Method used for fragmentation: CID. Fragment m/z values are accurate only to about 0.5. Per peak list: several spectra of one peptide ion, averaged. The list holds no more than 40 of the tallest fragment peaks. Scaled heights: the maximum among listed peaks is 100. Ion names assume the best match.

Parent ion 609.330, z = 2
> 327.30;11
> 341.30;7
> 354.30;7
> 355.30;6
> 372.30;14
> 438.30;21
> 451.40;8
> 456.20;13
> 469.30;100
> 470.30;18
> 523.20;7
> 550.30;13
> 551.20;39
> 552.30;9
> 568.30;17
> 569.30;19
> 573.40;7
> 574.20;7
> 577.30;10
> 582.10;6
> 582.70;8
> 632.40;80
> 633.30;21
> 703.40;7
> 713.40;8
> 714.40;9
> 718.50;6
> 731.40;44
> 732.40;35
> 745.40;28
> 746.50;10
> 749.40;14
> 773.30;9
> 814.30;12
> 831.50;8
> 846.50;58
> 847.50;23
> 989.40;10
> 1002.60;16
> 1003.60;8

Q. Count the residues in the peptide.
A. 11 residues in total.

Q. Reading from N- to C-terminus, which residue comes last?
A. Lysine (K).

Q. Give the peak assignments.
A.
m/z 469.30: y4
m/z 632.40: y5 +Y
m/z 745.40: y6 +I
m/z 846.50: y7 +T
m/z 1002.60: y9 +GV
m/z 749.40: b7
m/z 451.40: y4-H2O
m/z 456.20: b5-NH3
m/z 568.30: b6-H2O
m/z 569.30: b6-NH3
m/z 731.40: b7-H2O
m/z 372.30: y3 or b4
m/z 470.30: y4 iso1
m/z 633.30: y5 iso1
m/z 746.50: y6 iso1
m/z 847.50: y7 iso1
m/z 1003.60: y9 iso1

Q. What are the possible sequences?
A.
- QSGVTIYPPQK (confidence 0.99)